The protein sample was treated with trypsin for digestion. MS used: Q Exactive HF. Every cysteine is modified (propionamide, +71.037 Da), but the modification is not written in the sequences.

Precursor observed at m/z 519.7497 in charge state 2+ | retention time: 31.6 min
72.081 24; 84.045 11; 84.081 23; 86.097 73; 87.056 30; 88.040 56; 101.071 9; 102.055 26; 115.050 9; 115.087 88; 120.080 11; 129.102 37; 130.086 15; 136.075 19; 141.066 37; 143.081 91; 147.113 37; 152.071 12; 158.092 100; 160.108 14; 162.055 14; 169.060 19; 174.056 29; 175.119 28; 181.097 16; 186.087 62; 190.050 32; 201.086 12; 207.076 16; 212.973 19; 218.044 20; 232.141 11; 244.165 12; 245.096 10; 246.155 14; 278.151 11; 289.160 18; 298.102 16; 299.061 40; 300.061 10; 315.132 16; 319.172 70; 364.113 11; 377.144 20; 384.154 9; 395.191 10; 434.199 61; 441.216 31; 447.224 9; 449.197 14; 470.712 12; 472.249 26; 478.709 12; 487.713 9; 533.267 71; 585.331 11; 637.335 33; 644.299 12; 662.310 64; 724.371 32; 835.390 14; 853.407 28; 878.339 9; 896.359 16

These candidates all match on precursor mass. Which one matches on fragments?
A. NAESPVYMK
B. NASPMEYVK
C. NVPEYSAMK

The answer is A, NAESPVYMK.

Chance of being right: 0.99
Ions assigned:
72.081: Imm-V
84.045: Imm-E-H2O
84.081: Imm-K-NH3
87.056: a1
102.055: Imm-E
129.102: y1-H2O
130.086: y1-NH3
136.075: Imm-Y
147.113: y1
158.092: a2
169.060: b2-NH3
186.087: b2
278.151: y2
298.102: b3-NH3
315.132: b3
319.172: y5^2
384.154: b4-H2O
441.216: y3
447.224: int(SPVY)
637.335: y5
724.371: y6
835.390: y7-H2O
853.407: y7